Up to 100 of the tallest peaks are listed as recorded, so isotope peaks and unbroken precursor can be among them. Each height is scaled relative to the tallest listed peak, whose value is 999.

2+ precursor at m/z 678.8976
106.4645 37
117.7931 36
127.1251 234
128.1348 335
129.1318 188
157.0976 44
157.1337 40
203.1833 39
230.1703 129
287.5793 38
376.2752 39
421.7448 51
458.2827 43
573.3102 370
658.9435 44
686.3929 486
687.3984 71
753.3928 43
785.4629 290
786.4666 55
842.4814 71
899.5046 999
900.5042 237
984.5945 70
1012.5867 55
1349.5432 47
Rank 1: [TMT6plex]-RERNNIAVR, 10% or [TMT6plex]-RERNNLAVR, 10% or other, 80%
These differ only by I and L, which have the same mass.
Peak labels for the leading candidate:
ion	m/z
y6+	686.3929
y7+	842.4814
y7++	421.7448
b4+	785.4629
b5+	899.5046
b6+	1012.5867
a6+	984.5945
whole tag	230.1703
reporter ion	127.1251
reporter ion	128.1348
reporter ion	129.1318
y6+ isotope	687.3984
b4+ isotope	786.4666
b5+ isotope	900.5042

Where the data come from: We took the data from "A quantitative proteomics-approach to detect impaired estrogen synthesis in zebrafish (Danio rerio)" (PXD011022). The sample was obtained from Danio rerio. Sample details: material: liver; time: 21 days exposure. Proteolysis was carried out with trypsin. Acquisition was done on Q Exactive.